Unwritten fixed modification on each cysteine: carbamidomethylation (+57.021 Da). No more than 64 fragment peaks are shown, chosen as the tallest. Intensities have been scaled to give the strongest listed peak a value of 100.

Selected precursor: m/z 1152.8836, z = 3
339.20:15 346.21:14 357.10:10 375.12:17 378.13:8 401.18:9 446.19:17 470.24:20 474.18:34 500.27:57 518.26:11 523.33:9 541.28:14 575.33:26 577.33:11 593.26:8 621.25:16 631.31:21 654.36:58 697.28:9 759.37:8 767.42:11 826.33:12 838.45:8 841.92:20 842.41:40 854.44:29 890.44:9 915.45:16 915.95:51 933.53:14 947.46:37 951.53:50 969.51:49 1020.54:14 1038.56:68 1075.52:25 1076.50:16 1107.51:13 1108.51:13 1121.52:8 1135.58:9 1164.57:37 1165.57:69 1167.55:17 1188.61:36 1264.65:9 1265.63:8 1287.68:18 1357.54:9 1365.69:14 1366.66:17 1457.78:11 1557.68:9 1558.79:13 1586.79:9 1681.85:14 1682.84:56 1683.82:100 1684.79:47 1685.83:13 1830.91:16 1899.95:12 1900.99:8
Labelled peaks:
ion	m/z
y(10)	947.46
y(12)	1188.61
y(11)	1075.52
y(13)	1287.68
b(21)-H2O(2+)	1076.50
y(4)	346.21
b(7)	826.33
y(15)	1457.78
b(6)	697.28
y(9)	890.44
b(12)	1357.54
Best match: SHDEEVEGNQTMTVGGNLTGLVLQGAMENVGAAK
Est. probability: 0.90
Mods: none
Calculated monoisotopic mass: 3455.6297 Da
Precursor mass error: -0.2 ppm
Share of listed intensity explained: 14%
Backbone bonds with an ion: 10 of 33
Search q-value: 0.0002
Observed mass: 3455.629 Da
Order not fixed by the main ion series: S1-V6, G8-M12, T13-T19, G20-L21, A26-V30, G31-K34

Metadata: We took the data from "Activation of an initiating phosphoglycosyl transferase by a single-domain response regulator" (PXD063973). Source organism: Myxococcus xanthus DK 1622. Conditions of this sample: strain: DK1622 background; material: cells. The peptides come from proteins digested with trypsin. MS2 spectra: HCD, acquired on Orbitrap Exploris 480.